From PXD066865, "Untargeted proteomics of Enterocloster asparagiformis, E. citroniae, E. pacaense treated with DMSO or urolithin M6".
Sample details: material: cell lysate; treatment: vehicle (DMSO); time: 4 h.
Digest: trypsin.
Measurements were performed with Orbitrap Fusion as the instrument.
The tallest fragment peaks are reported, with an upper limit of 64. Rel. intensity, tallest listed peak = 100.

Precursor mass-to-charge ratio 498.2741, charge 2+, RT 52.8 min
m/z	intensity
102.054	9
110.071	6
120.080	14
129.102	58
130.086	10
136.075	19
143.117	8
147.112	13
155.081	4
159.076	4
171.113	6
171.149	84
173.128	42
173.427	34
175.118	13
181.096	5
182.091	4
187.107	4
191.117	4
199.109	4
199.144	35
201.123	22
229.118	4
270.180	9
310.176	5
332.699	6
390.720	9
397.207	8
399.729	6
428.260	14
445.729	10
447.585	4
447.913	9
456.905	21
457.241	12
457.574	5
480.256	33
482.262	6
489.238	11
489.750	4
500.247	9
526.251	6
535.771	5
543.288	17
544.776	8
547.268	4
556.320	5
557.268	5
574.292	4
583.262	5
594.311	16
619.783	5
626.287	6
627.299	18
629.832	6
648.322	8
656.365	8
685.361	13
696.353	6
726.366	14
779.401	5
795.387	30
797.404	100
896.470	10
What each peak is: y1 (147.112); y2 (310.176); y3 (397.207); y4 (526.251); y5 (627.299); y6 (726.366); y7 (797.404); y8 (896.470); b2 (199.144); b3 (270.180); y1-18 (129.102); y1-17 (130.086); y7-18 (779.401); a2 (171.149); immonium E (102.054); immonium Y (136.075)
Best hit: VVAVTESYK (confidence 0.99)
Mods: none
Calculated monoisotopic mass: 994.5335 Da
Matched intensity: 45%
Bond coverage: 8 of 8
Measured neutral mass: 994.534 Da